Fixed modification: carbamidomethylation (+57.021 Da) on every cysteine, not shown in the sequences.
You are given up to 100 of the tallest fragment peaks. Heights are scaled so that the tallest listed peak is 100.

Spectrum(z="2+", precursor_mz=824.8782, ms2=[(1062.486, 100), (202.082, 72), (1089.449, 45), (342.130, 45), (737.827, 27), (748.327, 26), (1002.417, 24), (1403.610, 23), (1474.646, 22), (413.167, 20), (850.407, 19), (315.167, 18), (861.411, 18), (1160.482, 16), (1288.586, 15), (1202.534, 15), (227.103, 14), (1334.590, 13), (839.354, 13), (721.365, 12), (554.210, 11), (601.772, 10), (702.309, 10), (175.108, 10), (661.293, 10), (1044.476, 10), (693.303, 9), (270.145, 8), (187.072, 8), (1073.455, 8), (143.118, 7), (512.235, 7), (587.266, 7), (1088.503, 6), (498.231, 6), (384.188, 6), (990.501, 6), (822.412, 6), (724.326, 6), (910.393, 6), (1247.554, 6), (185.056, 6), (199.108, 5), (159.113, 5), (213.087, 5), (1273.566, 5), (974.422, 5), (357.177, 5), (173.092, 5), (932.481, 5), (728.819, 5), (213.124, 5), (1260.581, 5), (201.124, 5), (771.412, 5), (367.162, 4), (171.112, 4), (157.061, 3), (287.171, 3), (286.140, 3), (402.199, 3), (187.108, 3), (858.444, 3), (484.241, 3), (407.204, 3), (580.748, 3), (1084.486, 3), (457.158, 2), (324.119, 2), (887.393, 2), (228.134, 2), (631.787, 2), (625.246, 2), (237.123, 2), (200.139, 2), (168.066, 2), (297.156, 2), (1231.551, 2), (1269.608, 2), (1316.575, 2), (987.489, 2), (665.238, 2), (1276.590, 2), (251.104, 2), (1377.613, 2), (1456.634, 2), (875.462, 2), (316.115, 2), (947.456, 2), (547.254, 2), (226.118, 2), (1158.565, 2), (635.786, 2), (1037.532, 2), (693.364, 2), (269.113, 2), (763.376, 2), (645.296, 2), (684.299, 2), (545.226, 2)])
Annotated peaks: y2 175.108 | y6 587.266 | y10 1084.486 | y11 1247.554 | y12 1334.590 | b2 202.082 | b3 315.167 | b4 402.199 | b6 721.365 | b7 850.407 | b8 947.456 | b9 1062.486 | b11 1288.586 | b12 1403.610 | b12^2 702.309 | b13 1474.646 | b13^2 737.827 | y3-18 228.134 | y12-18 1316.575 | b2-17 185.056 | b3-18 297.156 | b4-18 384.188 | b5-18 547.254 | b9-18 1044.476 | b11-18^2 635.786 | b12-18^2 693.303 | b13-18 1456.634 | b13-18^2 728.819 | a3 287.171 | a6 693.364 | a7 822.412 | a11 1260.581 | AV-28 internal 143.118 | AV internal 171.112 | DA internal 187.072 | EP-28 internal 199.108 | LS internal 201.124 | PD internal 213.087 | EP internal 227.103 | SY internal 251.104 | DAV internal 286.140 | EDA internal 316.115 | EPD-18 internal 324.119 | EPD internal 342.130 | SYR internal 407.204 | PEDA internal 413.167 | DPED internal 457.158 | REPD internal 498.231 | PEDAV internal 512.235 | PDPED internal 554.210 | PDPEDA internal 625.246
Assignment: SNLSYREPDPEDAVG - 99%
Mods: none
Formula: C69H105N19O28
Matched intensity: 65%
Backbone bonds with an ion: 11 of 14
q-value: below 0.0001
From protein: Lymphocyte-specific protein 1 (Lsp1, P19973)
Protein positions: 136-150
Organism: Mus musculus

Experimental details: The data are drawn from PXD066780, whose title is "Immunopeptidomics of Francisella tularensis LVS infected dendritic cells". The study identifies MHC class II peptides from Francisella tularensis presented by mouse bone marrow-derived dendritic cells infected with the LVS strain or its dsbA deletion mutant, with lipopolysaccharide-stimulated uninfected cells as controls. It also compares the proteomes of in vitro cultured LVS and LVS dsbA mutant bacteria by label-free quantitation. No protease was used to prepare these peptides. Note that the instrument was Q Exactive.